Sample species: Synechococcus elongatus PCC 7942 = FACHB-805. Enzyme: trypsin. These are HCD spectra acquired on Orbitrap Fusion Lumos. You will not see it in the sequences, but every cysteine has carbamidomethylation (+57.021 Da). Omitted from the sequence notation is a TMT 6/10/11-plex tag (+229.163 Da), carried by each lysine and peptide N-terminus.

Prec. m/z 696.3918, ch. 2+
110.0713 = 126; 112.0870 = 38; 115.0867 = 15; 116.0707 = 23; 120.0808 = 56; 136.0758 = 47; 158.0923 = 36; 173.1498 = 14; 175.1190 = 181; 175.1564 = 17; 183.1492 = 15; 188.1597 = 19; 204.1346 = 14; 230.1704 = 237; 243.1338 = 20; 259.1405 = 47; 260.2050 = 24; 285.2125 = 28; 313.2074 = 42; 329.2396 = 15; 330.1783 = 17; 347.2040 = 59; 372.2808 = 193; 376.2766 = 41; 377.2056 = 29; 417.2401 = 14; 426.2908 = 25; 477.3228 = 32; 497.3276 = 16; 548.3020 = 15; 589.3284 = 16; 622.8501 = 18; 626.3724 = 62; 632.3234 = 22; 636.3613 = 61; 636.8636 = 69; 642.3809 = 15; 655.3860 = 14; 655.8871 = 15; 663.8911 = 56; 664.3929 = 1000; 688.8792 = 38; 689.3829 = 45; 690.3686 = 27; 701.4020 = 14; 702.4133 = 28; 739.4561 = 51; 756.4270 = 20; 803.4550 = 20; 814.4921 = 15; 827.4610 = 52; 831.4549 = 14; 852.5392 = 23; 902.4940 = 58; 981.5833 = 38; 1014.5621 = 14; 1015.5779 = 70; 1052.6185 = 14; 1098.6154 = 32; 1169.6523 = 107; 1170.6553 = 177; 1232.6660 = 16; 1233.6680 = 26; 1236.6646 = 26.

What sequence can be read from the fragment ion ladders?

The precursor has m/z 696.3918 and charge 2+, which gives a neutral mass of 1390.769 Da.

Reading the y ions from the C-terminus, with water plus a proton (19.018) as the start:
y1 175.1190: +156.1012 = R
y3 347.2040: +172.0850 = a gap that fits A + T (order open)
y5 589.3284: +242.1244 = a gap that fits E + L/I (order open)
y6 702.4133: +113.0849 = L/I
y7 831.4549: +129.0416 = E
y8 902.4940: +71.0391 = A
y9 1015.5779: +113.0839 = L/I
End of the y ladder to MH+: 376.20 = M(+15.99) with the terminal +229.16

Reading the b ions from the N-terminus, with a proton (1.007) as the start:
b1 377.2056: +376.1983 = M(+15.99) with the terminal +229.16
b 690.3686: +313.1630 = an open gap
b 803.4550: +113.0864 = L/I

The steps fix M(+15.99)LAEL[242.1244][172.0850]R, where a mass stands for residues that they leave open. Leu and Ile weigh the same, so both are written L.

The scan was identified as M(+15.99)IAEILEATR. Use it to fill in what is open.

LE accounts for the 242.1244 gap (calc. 242.127).
AT accounts for the 172.0850 gap (calc. 172.085).
Its calculated mass is 1390.769 Da, and the precursor gives 1390.769.

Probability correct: 99%
Peaks accounted for: y1+ (175.1190) | y3+ (347.2040) | y5+ (589.3284) | y6+ (702.4133) | y7+ (831.4549) | y8+ (902.4940) | y9+ (1015.5779) | b1+ (377.2056) | b4+ (690.3686) | b5+ (803.4550) | y1-NH3+ (158.0923) | y2-NH3+ (259.1405) | y3-NH3+ (330.1783) | b2-CH4SO+ (426.2908) | b3-CH4SO+ (497.3276) | b4-CH4SO+ (626.3724) | b5-CH4SO+ (739.4561) | b6-CH4SO+ (852.5392) | b7-CH4SO+ (981.5833) | b8-CH4SO+ (1052.6185) | b8-H2O+ (1098.6154) | p-CH4SO++ (664.3929) | immonium R-NH3 (112.0870) | intact tag (230.1704)